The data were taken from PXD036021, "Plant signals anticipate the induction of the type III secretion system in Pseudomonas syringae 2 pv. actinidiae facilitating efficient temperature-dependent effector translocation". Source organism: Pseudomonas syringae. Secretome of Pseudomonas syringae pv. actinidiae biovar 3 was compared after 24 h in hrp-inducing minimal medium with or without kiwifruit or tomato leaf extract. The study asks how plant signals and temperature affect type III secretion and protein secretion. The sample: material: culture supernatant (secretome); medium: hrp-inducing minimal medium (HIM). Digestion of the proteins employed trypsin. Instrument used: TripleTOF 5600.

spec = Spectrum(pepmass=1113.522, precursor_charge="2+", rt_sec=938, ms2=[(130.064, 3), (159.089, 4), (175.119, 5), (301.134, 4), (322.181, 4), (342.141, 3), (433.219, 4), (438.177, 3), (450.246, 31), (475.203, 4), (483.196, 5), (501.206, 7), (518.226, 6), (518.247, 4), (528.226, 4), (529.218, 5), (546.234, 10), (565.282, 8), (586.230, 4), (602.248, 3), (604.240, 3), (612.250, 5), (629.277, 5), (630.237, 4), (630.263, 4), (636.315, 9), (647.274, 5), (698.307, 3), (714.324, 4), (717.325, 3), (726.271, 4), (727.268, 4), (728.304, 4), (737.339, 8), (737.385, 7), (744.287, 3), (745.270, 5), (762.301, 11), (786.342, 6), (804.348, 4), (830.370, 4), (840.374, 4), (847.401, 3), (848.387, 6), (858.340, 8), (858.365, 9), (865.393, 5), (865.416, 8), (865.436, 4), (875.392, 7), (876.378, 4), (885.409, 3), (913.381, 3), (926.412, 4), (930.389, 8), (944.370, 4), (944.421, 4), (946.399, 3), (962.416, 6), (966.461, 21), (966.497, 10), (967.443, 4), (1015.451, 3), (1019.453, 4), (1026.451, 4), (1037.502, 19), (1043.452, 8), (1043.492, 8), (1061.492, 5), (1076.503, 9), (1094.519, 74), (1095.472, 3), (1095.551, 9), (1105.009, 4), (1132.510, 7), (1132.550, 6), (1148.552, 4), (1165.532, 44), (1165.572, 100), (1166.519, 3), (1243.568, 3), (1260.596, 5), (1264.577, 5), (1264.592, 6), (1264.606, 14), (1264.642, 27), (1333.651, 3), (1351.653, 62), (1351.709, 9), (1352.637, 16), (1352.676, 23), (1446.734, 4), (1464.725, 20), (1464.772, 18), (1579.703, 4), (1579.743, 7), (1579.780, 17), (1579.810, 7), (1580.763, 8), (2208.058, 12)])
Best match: ASSNWTDLSVAGATQTADQFR
Reliability: near certain, 99%
Modified residues: none
Calculated mass: 2225.0349 Da
Share of listed intensity explained: 59%
Backbone bonds with an ion: 15 of 20
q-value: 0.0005
Species: Pseudomonas syringae
Neutral mass: 2225.029 Da
Marked peaks: 175.119 -> y1+, 322.181 -> y2+, 450.246 -> y3+, 565.282 -> y4+, 636.315 -> y5+, 865.416 -> y7+, 966.461 -> y8+, 1037.502 -> y9+, 1094.519 -> y10+, 1165.572 -> y11+, 1264.642 -> y12+, 1351.653 -> y13+, 1464.725 -> y14+, 1579.780 -> y15+, 546.234 -> b5+, 647.274 -> b6+, 762.301 -> b7+, 875.392 -> b8+, 962.416 -> b9+, 1061.492 -> b10+, 1132.510 -> b11+, 1260.596 -> b13+, 433.219 -> y3-NH3+, 847.401 -> y7-H2O+, 848.387 -> y7-NH3+, 1076.503 -> y10-H2O+, 1148.552 -> y11-NH3+, 1333.651 -> y13-H2O+, 1446.734 -> y14-H2O+, 342.141 -> b4-H2O+, 528.226 -> b5-H2O+, 629.277 -> b6-H2O+, 630.263 -> b6-NH3+, 744.287 -> b7-H2O+, 745.270 -> b7-NH3+, 858.365 -> b8-NH3+, 944.421 -> b9-H2O+, 1043.492 -> b10-H2O+, 1243.568 -> b13-NH3+, 1105.009 -> precursor-NH3++, 159.089 -> W immonium